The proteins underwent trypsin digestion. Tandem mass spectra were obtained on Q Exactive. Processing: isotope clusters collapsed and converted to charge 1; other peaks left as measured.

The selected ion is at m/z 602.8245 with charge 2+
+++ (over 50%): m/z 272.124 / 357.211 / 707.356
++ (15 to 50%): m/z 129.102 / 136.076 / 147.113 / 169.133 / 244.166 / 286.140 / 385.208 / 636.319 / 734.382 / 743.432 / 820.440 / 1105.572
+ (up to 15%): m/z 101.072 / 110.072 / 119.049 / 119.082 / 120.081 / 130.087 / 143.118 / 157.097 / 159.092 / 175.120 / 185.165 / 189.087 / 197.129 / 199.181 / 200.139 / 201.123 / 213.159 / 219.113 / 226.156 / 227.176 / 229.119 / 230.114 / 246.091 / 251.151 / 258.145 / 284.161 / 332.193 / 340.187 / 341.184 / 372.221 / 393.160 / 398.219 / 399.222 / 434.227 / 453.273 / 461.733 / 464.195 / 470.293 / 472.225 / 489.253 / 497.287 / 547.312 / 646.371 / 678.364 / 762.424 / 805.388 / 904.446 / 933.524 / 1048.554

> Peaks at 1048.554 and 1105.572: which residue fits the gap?
Subtraction gives 57.018, which matches the residue mass of glycine (G) (57.021).

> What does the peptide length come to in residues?
The peptide has 11 residues.

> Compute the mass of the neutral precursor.
It is 1203.634 Da, since (m/z − 1.00728) × 2 gives that value.

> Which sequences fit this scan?
VGDLIAFMNPK
Conf.: 0.99

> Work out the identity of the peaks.
y_1 147.113; y_2 244.166; y_4 489.253; y_5 636.319; y_6 707.356; y_7 820.440; y_8 933.524; y_9 1048.554; y_10 1105.572; b_2 157.097; b_3 272.124; b_4 385.208; y_1-NH3 130.087; y_2-H2O 226.156; y_3-NH3 341.184; y_4-NH3 472.225; a_2 129.102; a_4 357.211; internal LI-CO 199.181; internal DL-CO 201.123; internal AF 219.113; internal LI 227.176; internal DL 229.119; internal MN 246.091; internal GDL 286.140; internal FMN 393.160; internal GDLI 399.222; internal AFMN 464.195; F immonium 120.081

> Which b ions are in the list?
b2, b3 and b4.

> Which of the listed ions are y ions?
y1, y2, y4, y5, y6, y7, y8, y9 and y10.